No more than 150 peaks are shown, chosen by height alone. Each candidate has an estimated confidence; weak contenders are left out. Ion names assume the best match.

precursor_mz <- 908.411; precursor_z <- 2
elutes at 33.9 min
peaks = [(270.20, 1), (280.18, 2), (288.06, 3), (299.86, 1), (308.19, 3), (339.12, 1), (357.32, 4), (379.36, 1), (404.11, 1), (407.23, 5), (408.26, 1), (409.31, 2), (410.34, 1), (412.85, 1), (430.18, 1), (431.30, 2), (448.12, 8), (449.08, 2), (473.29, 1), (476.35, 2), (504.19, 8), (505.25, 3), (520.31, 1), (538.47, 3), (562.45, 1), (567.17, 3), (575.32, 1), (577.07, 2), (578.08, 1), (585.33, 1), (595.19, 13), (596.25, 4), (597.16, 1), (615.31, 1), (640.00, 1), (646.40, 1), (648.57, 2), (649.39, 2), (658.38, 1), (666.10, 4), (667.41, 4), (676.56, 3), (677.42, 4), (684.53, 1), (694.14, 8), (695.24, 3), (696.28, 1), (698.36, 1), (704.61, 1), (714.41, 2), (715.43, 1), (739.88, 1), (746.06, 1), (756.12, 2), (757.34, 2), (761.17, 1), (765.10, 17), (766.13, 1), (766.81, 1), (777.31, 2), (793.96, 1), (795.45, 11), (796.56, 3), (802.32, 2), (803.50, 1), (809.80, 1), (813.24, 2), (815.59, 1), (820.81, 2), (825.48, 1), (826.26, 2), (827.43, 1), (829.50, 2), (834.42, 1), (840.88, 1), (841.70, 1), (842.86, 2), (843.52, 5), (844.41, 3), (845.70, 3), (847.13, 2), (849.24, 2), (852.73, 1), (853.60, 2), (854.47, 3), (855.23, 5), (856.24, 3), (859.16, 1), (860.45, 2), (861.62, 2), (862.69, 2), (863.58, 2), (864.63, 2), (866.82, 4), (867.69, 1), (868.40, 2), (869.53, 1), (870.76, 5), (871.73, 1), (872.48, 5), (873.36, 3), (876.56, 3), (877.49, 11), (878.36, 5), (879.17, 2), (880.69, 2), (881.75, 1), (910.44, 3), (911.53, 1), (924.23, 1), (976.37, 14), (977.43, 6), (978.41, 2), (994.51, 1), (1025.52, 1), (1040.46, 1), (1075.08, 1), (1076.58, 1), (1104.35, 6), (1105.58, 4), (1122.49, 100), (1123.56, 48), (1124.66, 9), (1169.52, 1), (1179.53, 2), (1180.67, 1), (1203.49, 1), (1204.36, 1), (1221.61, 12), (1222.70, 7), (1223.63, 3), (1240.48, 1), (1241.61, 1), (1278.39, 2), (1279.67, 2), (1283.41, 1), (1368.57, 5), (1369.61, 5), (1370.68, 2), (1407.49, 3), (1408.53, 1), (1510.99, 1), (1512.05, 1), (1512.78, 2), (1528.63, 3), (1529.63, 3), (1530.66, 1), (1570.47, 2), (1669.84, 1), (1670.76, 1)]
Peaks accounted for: y9 at 1122.49; y9+i at 1123.56; y12²⁺ at 765.10; b4 at 595.19; y10 at 1221.61; y6 at 795.45; b3 at 448.12; b5 at 694.14; y10+i at 1222.70; y11+i at 1369.61; y11 at 1368.57; y5 at 667.41; b4+i at 596.25; b11 at 1407.49; y6+i at 796.56; y7 at 910.44; b2 at 288.06; y12+i at 1529.63; b5+i at 695.24; y12 at 1528.63; a4 at 567.17; b3+i at 449.08; b11+i at 1408.53; y7+i at 911.53
Best candidate: (+57.02)-TEC(+57.02)FVPDDKEEYVK [strong, 85%]; or another sequence or form [very weak, 15%]
Molecular formula: C79H118N18O29S
Calculated mass: 1814.8033 Da
Cleavages seen: 8 of 13
Source protein: Myosin-6 (Myh6, Q02566)
Protein positions: 35-48
Precursor neutral mass: 1814.807 Da
Residues the ladder does not order: T1-E2, P6-D7, Y12-K14

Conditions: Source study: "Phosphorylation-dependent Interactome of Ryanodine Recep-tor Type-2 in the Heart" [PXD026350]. Organism(s): Mus musculus. Sample details: material: heart ventricle lysate; treatment: anti-RyR2 antibody. Peptides were generated by digestion with trypsin. MS/MS on LTQ Orbitrap Discovery, fragmentation by CID. Fragment tolerance: 0.5 m/z.